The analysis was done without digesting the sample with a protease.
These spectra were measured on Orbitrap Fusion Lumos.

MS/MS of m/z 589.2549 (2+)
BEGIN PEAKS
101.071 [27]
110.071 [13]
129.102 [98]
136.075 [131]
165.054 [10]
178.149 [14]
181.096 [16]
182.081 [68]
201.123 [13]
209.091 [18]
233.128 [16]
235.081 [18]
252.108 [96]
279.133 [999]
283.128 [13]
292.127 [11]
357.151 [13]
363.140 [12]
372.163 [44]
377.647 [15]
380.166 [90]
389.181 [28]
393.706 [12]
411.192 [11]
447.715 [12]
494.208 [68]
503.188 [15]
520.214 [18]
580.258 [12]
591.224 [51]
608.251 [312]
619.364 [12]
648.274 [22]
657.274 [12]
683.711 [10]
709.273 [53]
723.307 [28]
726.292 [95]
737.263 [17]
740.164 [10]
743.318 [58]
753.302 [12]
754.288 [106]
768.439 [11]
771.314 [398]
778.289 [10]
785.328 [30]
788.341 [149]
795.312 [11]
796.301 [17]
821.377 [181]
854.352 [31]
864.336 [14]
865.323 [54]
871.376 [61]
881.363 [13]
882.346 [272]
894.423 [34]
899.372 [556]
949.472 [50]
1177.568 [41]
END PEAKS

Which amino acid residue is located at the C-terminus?
That is tyrosine (Y).

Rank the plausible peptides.
1) NHQNNYQPY (prob. 0.99)

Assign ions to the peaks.
101.071: Q immonium
110.071: H immonium
136.075: Y immonium
182.081: y1
235.081: b2-NH3
252.108: b2
279.133: y2
292.127: int. YQ
357.151: int. QNN
363.140: b3-NH3
377.647: b6-NH3++
380.166: b3
389.181: y3-H2O
494.208: b4
520.214: int. QNNY
580.258: a5
591.224: b5-NH3
608.251: b5
743.318: a6
753.302: b6-H2O
754.288: b6-NH3
771.314: b6
871.376: a7
881.363: b7-H2O
882.346: b7-NH3
899.372: b7

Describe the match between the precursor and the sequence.
The mass error is +0.3 ppm, as the calculated m/z is 589.2547.

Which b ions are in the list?
b2, b3, b4, b5, b6 and b7.

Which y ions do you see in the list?
y1 and y2.